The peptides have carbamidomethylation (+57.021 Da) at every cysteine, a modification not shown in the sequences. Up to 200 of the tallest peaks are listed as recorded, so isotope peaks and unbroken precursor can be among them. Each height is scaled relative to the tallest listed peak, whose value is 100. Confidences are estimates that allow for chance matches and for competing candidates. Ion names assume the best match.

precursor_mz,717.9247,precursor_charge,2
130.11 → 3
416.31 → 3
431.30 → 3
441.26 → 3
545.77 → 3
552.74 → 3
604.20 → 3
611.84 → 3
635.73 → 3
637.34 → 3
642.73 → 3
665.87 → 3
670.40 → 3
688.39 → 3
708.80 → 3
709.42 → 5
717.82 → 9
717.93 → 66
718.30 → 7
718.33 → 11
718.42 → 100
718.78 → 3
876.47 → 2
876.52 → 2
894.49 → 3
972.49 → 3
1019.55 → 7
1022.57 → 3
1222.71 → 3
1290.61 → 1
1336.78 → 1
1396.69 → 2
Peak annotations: 611.84 = y(10)^2+, 670.40 = b(6), 709.42 = precursor-NH3^2+, 717.93 = precursor^2+, 876.47 = y(7)-H2O, 894.49 = y(7), 1019.55 = b(9), 1022.57 = y(8), 1222.71 = y(10)
Best hit: VLLSKEPHDIRK
Chance of being right: 90%
Modifications: none; Chemical formula: C64H111N19O18; Matched intensity: 35%; Bond coverage: 5 of 11; Measured neutral mass: 1433.835 Da; Order not shown by the fragments: V1-L2, L3-S4, P7-D9, I10-K12

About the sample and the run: Sample conditions: organism: Schwanniomyces etchellsii; strain: CECT 11406; material: yeast cells. Peptides were generated by digestion with trypsin. Acquisition instrument: TripleTOF 6600+.